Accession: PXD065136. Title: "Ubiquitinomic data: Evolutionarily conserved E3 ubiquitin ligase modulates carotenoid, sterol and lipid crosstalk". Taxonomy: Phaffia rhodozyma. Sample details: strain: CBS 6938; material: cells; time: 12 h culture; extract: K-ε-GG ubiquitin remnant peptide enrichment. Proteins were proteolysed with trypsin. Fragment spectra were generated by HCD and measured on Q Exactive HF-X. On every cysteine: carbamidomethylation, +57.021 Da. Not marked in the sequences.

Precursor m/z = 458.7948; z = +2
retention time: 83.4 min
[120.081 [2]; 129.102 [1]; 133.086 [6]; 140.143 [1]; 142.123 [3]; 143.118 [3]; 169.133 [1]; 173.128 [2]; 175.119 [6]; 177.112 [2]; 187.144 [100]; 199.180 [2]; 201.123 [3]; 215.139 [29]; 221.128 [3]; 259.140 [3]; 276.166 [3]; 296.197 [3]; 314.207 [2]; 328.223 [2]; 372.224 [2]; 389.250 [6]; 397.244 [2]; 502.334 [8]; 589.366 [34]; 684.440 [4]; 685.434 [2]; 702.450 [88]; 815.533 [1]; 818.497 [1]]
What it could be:
- TILSLITR 99%
Mods: none; Elemental formula: C41H77N11O12; Calculated mass: 915.5753 Da; Precursor mass error: -0.3 ppm; Bond coverage: 7 of 7; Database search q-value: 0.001; Observed mass: 915.575 Da
Fragment ions: [(175.119, "y1"), (276.166, "y2"), (389.250, "y3"), (502.334, "y4"), (589.366, "y5"), (702.450, "y6"), (815.533, "y7"), (215.139, "b2"), (328.223, "b3"), (259.140, "y2-NH3"), (372.224, "y3-NH3"), (684.440, "y6-H2O"), (397.244, "b4-H2O"), (187.144, "a2"), (173.128, "internal-LS-CO"), (201.123, "internal-LS"), (296.197, "internal-ILS-H2O"), (314.207, "internal-ILS")]